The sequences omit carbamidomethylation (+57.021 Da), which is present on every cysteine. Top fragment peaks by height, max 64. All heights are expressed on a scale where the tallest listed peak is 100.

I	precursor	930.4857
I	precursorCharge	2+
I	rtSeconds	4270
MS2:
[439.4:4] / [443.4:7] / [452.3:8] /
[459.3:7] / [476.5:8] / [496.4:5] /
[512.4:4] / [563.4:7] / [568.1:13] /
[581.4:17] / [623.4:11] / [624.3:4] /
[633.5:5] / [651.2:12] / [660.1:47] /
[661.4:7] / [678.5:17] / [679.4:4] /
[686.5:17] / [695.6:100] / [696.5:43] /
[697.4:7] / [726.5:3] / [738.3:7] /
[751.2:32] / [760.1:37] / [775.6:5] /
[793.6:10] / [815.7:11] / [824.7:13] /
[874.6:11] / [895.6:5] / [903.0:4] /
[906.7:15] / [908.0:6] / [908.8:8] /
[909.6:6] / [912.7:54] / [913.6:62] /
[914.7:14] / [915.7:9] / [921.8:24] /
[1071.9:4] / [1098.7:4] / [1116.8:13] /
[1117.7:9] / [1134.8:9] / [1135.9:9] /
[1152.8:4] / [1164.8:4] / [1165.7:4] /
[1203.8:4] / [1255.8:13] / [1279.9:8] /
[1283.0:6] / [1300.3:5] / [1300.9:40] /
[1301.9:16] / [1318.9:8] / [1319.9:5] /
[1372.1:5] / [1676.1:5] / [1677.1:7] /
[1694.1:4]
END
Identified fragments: 452.3 -> y3, 581.4 -> y4, 1134.8 -> y9, 568.1 -> y9²⁺, 660.1 -> y11²⁺, 695.6 -> y12²⁺, 760.1 -> y13²⁺, 824.7 -> y14²⁺, 726.5 -> b7, 1164.8 -> b11, 1279.9 -> b12, 563.4 -> y4-H2O, 678.5 -> y5-H2O, 686.5 -> y12-H2O²⁺, 751.2 -> y13-H2O²⁺, 815.7 -> y14-H2O²⁺, 443.4 -> a4
Proposed peptide: LVEEAPSPILDDETR[Label:13C(6)15N(4)]R[Label:13C(6)15N(4)] 99%
Elemental formula: C66[13C]12H130N14[15N]8O29; Calculated mass: 1858.9539 Da; Precursor mass error: +1.6 ppm; Neutral mass: 1858.957 Da; Order taken from the database: L1-V2, P6-S7, P8-D11, T14-R16

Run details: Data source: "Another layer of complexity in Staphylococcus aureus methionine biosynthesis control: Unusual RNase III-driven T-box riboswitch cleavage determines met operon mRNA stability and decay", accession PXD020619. The sample originates from Staphylococcus aureus subsp. aureus str. Newman. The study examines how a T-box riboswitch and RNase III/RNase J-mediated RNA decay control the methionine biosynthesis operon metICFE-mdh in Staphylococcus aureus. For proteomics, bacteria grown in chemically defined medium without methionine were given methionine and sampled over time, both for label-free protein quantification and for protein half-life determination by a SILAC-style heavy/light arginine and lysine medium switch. Digestion enzyme: trypsin. Peptide fragmentation: CID. Low-resolution MS/MS; allow 0.5 m/z on fragment masses.